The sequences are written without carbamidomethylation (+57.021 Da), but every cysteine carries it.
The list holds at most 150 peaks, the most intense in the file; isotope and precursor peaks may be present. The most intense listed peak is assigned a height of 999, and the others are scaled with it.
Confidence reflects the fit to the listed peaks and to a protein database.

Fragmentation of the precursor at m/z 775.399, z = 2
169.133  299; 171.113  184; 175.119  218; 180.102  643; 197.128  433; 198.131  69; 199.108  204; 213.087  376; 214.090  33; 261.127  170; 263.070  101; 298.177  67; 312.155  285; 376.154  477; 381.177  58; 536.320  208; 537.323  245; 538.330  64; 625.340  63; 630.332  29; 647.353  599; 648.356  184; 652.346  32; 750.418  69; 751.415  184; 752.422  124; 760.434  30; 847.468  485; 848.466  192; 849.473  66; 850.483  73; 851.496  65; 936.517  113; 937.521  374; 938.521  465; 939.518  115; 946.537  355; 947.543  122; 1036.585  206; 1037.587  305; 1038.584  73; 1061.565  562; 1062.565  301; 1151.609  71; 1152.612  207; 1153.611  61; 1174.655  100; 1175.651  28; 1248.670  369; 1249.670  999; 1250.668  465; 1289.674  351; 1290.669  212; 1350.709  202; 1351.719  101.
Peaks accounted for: 175.119 (y1) | 197.128 (b2-CH4SO) | 198.131 (b2-CH4SO 13C) | 261.127 (b2) | 298.177 (SIP internal) | 312.155 (b3-CH4SO) | 376.154 (b3) | 630.332 (y5-NH3) | 647.353 (y5) | 648.356 (y5 13C) | 760.434 (y6) | 847.468 (y7) | 848.466 (y7 13C) | 849.473 (y7 13C2) | 946.537 (y8) | 947.543 (y8 13C) | 1061.565 (y9) | 1062.565 (y9 13C) | 1174.655 (y10) | 1175.651 (y10 13C) | 1289.674 (y11) | 1290.669 (y11 13C)
Sequence: LM[Oxidation]DIDVSIPVFER (confidence 0.99)
Elemental formula: C69H112N16O22S
Calculated mass: 1548.7858 Da
Explained intensity: 43%
Cleavages seen: 8 of 12
From protein: Heat shock protein (LMXM_18_1370, E9ARS1)
Protein positions: 297-309
Precursor neutral mass: 1548.783 Da
Order taken from the database: L1-M2, P9-E12

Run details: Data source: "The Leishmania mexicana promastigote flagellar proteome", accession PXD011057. Sample source (organism): Leishmania mexicana MHOM/GT/2001/U1103. Calcium shock and shearing, sucrose gradient centrifugation, 1% octylglucoside soluble/insoluble split; SDS-PAGE lanes cut into eight gel slices, TCEP/iodoacetamide, PNGase F deglycosylation, trypsin digestion, C18 desalting; Ultimate 3000 RSLCnano coupled to Q Exactive Orbitrap. The protease used was trypsin. Spectrometer: Q Exactive.